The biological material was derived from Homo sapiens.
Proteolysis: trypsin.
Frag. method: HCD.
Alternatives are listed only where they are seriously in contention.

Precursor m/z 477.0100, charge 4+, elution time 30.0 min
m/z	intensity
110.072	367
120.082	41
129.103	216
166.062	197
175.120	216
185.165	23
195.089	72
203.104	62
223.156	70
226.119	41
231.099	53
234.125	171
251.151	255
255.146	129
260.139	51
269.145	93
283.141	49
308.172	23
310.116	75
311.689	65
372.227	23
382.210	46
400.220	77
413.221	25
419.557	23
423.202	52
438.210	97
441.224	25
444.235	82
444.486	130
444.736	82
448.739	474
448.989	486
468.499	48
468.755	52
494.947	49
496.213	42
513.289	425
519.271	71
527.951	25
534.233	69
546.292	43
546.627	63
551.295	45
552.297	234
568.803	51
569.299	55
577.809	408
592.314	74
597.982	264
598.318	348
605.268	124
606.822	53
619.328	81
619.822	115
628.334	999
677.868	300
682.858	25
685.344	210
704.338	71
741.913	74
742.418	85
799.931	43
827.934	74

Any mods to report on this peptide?
No, none to report.

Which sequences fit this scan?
{"IHGDKVTEALRPFHER": "99%"}

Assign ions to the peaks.
175.120 = y1+, 441.224 = y3+, 685.344 = y5+, 513.289 = y8++, 577.809 = y9++, 628.334 = y10++, 677.868 = y11++, 741.913 = y12++, 494.947 = y12+++, 400.220 = y13++++, 827.934 = y14++, 552.297 = y14+++, 597.982 = y15+++, 448.739 = y15++++, 251.151 = b2+, 308.172 = b3+, 423.202 = b4+, 551.295 = b5+, 568.803 = y9-H2O++, 569.299 = y9-NH3++, 619.328 = y10-H2O++, 619.822 = y10-NH3++, 223.156 = a2+, 195.089 = HG internal, 203.104 = TE-CO internal, 231.099 = TE internal, 310.116 = HGD internal, 438.210 = HGDK internal, 110.072 = Imm-H, 120.082 = Imm-F, 448.989 = y15++++ iso1, 598.318 = y15+++ iso1, 742.418 = y12++ iso1